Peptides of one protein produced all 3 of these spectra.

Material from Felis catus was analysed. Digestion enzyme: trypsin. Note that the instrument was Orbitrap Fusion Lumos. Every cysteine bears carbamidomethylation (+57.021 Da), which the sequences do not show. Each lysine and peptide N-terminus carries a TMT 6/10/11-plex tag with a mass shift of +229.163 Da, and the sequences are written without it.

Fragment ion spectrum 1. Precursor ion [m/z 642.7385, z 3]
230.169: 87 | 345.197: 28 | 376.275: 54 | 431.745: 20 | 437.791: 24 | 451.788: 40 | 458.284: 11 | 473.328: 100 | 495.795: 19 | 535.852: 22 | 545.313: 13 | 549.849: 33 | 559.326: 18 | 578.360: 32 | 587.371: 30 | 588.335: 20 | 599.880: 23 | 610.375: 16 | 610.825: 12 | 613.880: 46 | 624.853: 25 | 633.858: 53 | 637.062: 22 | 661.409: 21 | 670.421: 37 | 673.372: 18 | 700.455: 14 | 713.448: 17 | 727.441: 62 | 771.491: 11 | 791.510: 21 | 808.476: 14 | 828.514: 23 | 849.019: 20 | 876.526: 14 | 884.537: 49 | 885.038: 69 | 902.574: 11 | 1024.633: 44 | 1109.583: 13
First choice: DLSKPVGALNPK
Estimated confidence: firm
Competing matches: n/a
Assignments:
230.169	cleaved tag
345.197	b1
376.275	y1
451.788	b4(2+)
458.284	b2
473.328	y2
545.313	b3
549.849	b6(2+)
578.360	b7(2+)
587.371	y3
613.880	b8(2+)
637.062	precursor-NH3(3+)
661.409	b9-H2O(2+)
670.421	b9(2+)
700.455	y4
727.441	b10(2+)
771.491	y5
791.510	y11(2+)
828.514	y6
902.574	b4
1024.633	y8

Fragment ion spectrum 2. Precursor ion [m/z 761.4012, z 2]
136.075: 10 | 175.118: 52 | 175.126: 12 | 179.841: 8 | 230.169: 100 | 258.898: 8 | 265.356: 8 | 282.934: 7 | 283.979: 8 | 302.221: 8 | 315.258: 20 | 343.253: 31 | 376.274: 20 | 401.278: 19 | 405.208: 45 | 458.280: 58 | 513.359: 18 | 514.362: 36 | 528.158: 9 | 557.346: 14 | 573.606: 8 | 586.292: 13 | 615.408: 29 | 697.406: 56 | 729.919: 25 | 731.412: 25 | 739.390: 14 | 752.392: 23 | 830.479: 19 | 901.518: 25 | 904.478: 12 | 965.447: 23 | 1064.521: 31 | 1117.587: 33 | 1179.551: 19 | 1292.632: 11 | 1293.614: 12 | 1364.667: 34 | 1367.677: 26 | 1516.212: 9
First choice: LDVSSVATDTER
Estimated confidence: firm
Competing matches: n/a
Assignments:
175.118	y1
230.169	cleaved tag
315.258	a1
343.253	b1
405.208	y3
458.280	b2
557.346	b3
731.412	b5
752.392	precursor-H2O(2+)
830.479	b6
901.518	b7
965.447	y9
1064.521	y10
1117.587	b9
1179.551	y11

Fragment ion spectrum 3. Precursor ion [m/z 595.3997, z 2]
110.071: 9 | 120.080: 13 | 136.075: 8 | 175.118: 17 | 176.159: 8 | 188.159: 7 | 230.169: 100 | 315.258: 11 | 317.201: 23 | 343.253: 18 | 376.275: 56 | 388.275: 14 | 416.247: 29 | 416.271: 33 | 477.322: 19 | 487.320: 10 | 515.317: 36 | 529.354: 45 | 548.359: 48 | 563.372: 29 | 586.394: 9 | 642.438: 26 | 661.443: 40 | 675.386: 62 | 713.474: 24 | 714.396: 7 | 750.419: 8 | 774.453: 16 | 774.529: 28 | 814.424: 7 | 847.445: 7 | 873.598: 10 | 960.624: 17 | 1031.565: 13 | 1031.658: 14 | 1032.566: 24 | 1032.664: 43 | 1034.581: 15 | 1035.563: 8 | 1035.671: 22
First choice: SVIIATK
Estimated confidence: firm
Competing matches: n/a
Assignments:
230.169	cleaved tag
317.201	b1
376.275	y1
388.275	a2
416.271	b2
477.322	y2
529.354	b3
548.359	y3
586.394	precursor-H2O(2+)
642.438	b4
661.443	y4
713.474	b5
774.529	y5
873.598	y6

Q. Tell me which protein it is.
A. LPS responsive beige-like anchor protein (LRBA, A0ABI7YHW0).